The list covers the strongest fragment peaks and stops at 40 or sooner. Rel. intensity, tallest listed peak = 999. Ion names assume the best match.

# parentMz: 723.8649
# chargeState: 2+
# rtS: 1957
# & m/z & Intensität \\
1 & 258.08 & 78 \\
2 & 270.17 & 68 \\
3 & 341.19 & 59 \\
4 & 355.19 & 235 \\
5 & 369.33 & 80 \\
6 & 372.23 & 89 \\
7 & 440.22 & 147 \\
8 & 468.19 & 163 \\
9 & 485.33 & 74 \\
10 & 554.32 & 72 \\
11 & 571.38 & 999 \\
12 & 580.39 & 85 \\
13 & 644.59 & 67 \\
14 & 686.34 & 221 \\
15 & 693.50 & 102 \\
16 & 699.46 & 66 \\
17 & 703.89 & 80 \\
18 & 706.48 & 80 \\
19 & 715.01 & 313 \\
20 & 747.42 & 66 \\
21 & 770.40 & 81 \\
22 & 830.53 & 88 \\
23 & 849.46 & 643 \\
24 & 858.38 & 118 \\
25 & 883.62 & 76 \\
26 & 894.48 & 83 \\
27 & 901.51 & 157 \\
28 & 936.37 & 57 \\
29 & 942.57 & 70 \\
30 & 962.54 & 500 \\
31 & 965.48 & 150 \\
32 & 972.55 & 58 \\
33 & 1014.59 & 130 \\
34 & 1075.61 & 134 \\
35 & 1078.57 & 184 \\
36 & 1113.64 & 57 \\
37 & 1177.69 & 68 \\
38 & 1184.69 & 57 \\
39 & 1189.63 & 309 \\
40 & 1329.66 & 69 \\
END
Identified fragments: y5 (571.38), y6 +D (686.34), y7 +Y (849.46), y8 +L (962.54), y9 +L (1075.61), y10 +N (1189.63), b2 +QE (258.08), b3 +N (372.23), b4 +L (485.33), y5-NH3 (554.32), b3-NH3 (355.19), b4-NH3 (468.19), b5-H2O (580.39), b7-H2O (858.38), p-H2O++ (715.01)
Plausible peptides:
1. QENLLYDPEIGR (0.99)
Molecular formula: C63H99N17O22
Cleavages seen: 6 of 11
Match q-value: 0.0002
Precursor neutral mass: 1445.715 Da
Order not fixed by the main ion series: Q1-E2, P8-R12

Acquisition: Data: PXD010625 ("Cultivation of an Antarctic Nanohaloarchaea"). Sample details: run type: fraction series; organism: Candidatus Nanohaloarchaeum antarcticus with Halorubrum lacusprofundi (enrichment co-culture); material: cells (whole cell protein extract); extract: SDS-PAGE gel slice, in-gel trypsin digest; fraction: gel slice below 52 kDa. Enzymatic digestion was performed using trypsin. What were the spectra measured on? Orbitrap Fusion Lumos. Fragment masses are of low resolution, good to about 0.5 m/z.